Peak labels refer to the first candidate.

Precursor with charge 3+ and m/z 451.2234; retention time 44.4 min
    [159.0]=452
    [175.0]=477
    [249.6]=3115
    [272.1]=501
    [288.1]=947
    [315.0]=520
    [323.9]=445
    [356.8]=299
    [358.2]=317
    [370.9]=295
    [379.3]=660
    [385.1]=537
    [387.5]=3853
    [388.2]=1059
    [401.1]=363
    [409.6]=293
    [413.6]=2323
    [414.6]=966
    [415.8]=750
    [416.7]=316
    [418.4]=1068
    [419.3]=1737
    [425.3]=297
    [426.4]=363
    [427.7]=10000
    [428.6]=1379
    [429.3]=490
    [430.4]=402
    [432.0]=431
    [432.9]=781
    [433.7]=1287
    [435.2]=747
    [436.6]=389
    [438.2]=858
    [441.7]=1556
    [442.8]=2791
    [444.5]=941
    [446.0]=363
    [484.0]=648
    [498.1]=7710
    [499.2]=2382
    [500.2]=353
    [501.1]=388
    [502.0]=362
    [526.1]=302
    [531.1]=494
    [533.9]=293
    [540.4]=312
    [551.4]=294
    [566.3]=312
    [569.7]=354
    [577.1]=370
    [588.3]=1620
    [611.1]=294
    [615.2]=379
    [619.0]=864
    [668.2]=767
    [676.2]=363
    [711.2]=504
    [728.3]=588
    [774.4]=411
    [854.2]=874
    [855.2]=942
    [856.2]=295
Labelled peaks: 175.0 [y1], 272.1 [y2], 401.1 [y3], 498.1 [y4], 249.6 [y4²⁺], 551.4 [y10²⁺], 413.6 [y11³⁺], 668.2 [b7], 854.2 [b8], 427.7 [b8²⁺], 159.0 [W immonium], 499.2 [y4 13C]
Peptide: LHCSVAGWPEPR [99%]
Molecular formula: C60H90N18O16S
Calculated mass: 1350.6503 Da
Mass error: -1.4 ppm
Matched intensity: 44%
Bonds covered: 7 of 11
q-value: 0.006

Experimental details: Proteins were cut into peptides with trypsin. Precursors were fragmented using CID. Fragments were measured at unit resolution, so match them within 0.5 m/z.